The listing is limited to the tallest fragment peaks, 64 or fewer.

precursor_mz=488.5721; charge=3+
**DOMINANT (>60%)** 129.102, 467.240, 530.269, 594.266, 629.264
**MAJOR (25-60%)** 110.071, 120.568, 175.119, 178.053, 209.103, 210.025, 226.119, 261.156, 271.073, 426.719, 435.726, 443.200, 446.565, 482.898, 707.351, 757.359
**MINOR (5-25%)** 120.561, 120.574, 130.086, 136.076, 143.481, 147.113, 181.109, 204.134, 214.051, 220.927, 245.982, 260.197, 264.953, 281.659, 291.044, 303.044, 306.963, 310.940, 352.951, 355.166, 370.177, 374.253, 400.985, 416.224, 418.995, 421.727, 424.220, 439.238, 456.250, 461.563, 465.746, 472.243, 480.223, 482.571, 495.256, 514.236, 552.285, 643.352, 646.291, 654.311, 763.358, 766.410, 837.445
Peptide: (+57.02)-RNDADKINAM(+15.99)SR, probability 45%; RND(+57.02)ADKINAM(+15.99)SR, probability 30%
Precursor neutral mass: 1462.694 Da
Ions assigned for the first candidate:
175.119,y1
370.177,b6-H2O++
416.224,y4-CH4SO
426.719,b7-H2O++
435.726,b7++
443.200,b3
467.240,precursor-CH4SO+++
480.223,y4
482.571,precursor-H2O+++
482.898,precursor-NH3+++
514.236,b4
530.269,y5-CH4SO
594.266,y5
629.264,b5
643.352,y6-CH4SO
707.351,y6
757.359,b6

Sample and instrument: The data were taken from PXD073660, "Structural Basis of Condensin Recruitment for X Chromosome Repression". Sample origin: Caenorhabditis elegans. The sample: treatment: BS3 cross-linking; dose: 0.5 mM BS3; extract: in-gel trypsin digest of cross-linked bands. Proteins were proteolysed with trypsin. For these measurements the instrument was Orbitrap Ascend.